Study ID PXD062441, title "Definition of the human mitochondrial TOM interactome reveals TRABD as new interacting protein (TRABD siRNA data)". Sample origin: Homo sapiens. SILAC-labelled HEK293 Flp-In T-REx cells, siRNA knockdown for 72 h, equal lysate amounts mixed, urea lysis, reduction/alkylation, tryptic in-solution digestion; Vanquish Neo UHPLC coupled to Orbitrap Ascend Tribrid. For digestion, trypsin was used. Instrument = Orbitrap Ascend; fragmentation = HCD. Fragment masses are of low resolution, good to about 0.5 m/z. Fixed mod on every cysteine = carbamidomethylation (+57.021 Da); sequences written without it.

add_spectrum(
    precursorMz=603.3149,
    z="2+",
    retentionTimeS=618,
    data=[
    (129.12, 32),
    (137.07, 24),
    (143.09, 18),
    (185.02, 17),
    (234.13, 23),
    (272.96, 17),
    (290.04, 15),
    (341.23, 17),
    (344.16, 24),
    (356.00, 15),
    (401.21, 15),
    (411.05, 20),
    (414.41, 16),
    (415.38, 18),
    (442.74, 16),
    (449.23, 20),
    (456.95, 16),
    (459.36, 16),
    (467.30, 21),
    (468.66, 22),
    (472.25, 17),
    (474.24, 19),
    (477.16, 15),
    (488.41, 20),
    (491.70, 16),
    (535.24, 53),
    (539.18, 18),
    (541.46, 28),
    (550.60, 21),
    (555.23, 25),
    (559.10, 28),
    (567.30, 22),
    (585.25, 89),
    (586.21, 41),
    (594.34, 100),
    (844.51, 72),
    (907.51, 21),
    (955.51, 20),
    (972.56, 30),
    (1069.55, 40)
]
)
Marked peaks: 185.02: y1; 234.13: b2; 344.16: b3-H2O; 449.23: b4; 535.24: y10++; 594.34: parent-H2O++; 844.51: y8; 955.51: y9-NH3; 972.56: y9; 1069.55: y10
Peptide call: K[Label:13C(6)15N(2)]PQSSSTEPAR[Label:13C(6)15N(4)] - confident
Formula: C36[13C]12H82N10[15N]6O19
Calculated mass: 1204.6167 Da
Precursor mass error: -1.2 ppm
Intensity explained: 37%
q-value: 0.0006
Protein match: Hepatoma-derived growth factor-related protein 2 (HDGFL2, Q7Z4V5)
Position in protein: 415-425
Measured neutral mass: 1204.615 Da